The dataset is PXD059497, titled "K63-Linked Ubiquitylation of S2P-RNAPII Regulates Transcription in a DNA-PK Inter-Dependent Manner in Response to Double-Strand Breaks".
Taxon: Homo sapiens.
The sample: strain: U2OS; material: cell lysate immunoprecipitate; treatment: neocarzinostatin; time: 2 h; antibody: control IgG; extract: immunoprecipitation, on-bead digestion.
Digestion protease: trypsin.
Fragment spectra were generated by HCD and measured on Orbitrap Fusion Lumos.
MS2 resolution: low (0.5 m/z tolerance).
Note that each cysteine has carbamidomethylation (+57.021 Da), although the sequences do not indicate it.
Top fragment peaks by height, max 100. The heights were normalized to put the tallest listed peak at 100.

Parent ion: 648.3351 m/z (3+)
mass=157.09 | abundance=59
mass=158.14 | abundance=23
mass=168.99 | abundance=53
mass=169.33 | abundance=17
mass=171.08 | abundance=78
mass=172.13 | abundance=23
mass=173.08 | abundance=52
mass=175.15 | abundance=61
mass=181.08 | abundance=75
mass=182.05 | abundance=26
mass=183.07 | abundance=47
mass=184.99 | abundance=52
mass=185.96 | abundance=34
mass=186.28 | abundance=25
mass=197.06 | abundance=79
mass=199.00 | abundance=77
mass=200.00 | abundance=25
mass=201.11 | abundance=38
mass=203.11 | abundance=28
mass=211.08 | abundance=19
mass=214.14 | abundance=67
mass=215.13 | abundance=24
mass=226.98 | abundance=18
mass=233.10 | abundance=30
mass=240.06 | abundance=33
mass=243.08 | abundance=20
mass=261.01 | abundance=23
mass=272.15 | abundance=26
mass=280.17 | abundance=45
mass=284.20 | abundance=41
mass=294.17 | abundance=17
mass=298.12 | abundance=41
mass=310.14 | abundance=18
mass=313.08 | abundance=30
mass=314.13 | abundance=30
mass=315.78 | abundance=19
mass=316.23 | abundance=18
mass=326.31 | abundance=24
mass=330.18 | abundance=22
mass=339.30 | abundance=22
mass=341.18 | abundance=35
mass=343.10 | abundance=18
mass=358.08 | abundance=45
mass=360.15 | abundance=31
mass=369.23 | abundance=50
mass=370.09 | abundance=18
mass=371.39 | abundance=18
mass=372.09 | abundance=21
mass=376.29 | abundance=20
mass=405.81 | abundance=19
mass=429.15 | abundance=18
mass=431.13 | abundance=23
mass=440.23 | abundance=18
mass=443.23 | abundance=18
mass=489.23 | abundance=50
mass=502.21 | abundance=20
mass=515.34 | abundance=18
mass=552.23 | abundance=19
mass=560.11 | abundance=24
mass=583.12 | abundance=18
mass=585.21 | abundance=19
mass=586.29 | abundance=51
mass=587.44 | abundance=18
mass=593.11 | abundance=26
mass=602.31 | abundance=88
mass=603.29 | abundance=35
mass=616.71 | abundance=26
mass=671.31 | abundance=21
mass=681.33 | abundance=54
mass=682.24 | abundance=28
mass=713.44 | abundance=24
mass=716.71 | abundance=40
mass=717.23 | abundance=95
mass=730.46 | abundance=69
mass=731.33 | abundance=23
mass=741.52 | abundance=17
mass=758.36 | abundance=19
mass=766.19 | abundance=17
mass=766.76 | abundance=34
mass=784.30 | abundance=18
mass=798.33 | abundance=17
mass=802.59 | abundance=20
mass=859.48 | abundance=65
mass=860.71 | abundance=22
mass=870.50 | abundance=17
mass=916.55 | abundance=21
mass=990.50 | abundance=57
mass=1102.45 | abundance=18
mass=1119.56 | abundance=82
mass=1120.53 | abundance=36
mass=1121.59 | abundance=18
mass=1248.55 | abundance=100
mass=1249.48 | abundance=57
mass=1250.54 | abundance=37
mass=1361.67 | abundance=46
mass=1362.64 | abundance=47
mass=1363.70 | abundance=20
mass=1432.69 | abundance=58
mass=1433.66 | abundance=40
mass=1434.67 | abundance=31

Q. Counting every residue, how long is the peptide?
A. Peptide length = 17 residues.

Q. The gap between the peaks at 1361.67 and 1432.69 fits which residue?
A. With a residue mass of 71.04, alanine (A) matches the gap of 71.02.

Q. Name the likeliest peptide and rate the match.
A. VNPTVALEEMEKIENAR
Conf.: very strong, 99%

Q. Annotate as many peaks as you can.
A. y1 at 175.15, y3 at 360.15, y4 at 489.23, y5 at 602.31, y6 at 730.46, y7 at 859.48, y8 at 990.50, y9 at 1119.56, y10 at 1248.55, y11 at 1361.67, y11++ at 681.33, y12 at 1432.69, y12++ at 717.23, y13++ at 766.76, b2 at 214.14, b12++ at 671.31, y1-H2O at 157.09, y6-NH3 at 713.44, b3-NH3 at 294.17, y5 M+1 at 603.29, y6 M+1 at 731.33, y9 M+1 at 1120.53, y10 M+1 at 1249.48, y11 M+1 at 1362.64, y12 M+1 at 1433.66